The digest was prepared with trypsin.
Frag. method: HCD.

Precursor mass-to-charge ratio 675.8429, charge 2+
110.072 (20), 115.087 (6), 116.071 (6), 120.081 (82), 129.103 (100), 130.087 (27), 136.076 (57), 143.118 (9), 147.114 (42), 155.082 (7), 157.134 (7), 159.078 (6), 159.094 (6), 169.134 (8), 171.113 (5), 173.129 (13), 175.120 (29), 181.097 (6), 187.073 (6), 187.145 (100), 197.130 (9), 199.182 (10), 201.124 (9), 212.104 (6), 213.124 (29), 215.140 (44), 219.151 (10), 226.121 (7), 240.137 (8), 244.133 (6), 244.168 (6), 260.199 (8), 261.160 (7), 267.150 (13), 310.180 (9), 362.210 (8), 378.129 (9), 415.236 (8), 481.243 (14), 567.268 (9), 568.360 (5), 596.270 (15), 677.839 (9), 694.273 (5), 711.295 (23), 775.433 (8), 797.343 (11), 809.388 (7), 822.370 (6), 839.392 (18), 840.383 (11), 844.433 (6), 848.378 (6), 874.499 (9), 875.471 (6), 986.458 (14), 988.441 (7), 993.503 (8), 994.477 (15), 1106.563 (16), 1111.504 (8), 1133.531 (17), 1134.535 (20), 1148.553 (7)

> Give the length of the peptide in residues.
Number of residues: 11.

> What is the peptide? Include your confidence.
DDFVVKEEEIK [almost certain, 99%]

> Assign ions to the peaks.
120.08 [Imm-F], 129.10 [y1-H2O], 130.09 [y1-NH3], 147.11 [y1], 260.20 [y2], 378.13 [b3], 775.43 [y6], 874.50 [y7]
Probable co-eluting peptide: TIFFKDDGNYK/2 at m/z 674.33, with 215.14 [b2], 310.18 [y2], 362.21 [b3], 481.24 [y4], 596.27 [y5], 711.30 [y6], 839.39 [y7], 986.46 [y8], 1133.53 [y9]